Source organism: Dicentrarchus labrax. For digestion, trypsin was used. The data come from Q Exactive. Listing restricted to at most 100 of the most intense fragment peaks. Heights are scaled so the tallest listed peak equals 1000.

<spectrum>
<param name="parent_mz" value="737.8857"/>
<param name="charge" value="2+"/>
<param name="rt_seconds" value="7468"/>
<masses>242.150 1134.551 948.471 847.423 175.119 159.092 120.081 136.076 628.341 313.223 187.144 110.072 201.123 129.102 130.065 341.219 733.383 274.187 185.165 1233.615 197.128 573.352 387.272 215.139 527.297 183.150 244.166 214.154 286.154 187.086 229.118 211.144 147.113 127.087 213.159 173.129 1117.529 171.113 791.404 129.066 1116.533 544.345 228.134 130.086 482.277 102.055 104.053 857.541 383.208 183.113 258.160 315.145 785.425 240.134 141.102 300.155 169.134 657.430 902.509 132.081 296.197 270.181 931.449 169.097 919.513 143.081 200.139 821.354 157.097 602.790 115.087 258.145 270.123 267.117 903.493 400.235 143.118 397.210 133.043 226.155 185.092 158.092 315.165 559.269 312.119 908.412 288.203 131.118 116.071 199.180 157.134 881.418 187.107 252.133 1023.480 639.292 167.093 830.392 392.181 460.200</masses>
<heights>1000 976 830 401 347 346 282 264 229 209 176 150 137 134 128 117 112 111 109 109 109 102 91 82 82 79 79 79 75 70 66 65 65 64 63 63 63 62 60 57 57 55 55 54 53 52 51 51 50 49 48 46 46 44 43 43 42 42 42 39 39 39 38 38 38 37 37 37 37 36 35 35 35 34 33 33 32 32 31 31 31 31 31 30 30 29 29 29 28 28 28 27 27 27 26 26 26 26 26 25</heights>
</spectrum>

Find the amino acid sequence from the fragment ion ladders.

Neutral precursor mass: 1473.757 Da, from m/z 737.8857 at charge 2+.

We read the y series from the C-terminus, starting from water plus a proton (19.018):
y1 175.119: +156.101 = R
y2 274.187: +99.068 = V
y3 387.272: +113.085 = L/I
y4 573.352: +186.080 = W
y5 733.383: +160.031 = C(+57.02)
y6 847.423: +114.040 = N
y7 948.471: +101.048 = T
y8 1134.551: +186.080 = W
y9 1233.615: +99.064 = V
Remaining mass between the last y ion and MH+: 241.15 = a gap (could be L/I + Q, in either order)

b fragments, read from the N-terminus, starting with one proton (1.007):
b(n) 129.066: +128.059 = a gap (could be Q, or A + G, in either order)
b(n) 242.150: +113.084 = L/I
b(n) 341.219: +99.069 = V
b(n) 527.297: +186.078 = W
b(n) 628.341: +101.044 = T

Putting the steps together: <128.059>LVWTNC[Carbamidomethyl]WLVR. This is not a full sequence. L = Leu or Ile.

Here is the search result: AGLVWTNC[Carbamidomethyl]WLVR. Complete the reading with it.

128.059: AG, 128.059 by calculation
Total: 1473.755 Da calculated, 1473.757 Da from the precursor.

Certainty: 99%
Peak assignments:
- 129.066: b2
- 133.043: imm(C(cam))
- 143.118: int GL-CO
- 158.092: y1-NH3
- 159.092: imm(W)
- 171.113: int GL
- 175.119: y1
- 185.165: int LV-CO
- 213.159: int LV
- 214.154: a3
- 242.150: b3
- 258.160: int VW-CO
- 270.181: int GLV
- 274.187: y2
- 286.154: int VW
- 313.223: a4
- 341.219: b4
- 387.272: y3
- 460.200: int C[Carbamidomethyl]WL
- 527.297: b5
- 559.269: y8-NH3^2
- 573.352: y4
- 628.341: b6
- 733.383: y5
- 830.392: y6-NH3
- 847.423: y6
- 931.449: y7-NH3
- 948.471: y7
- 1116.533: y8-H2O
- 1117.529: y8-NH3
- 1134.551: y8
- 1233.615: y9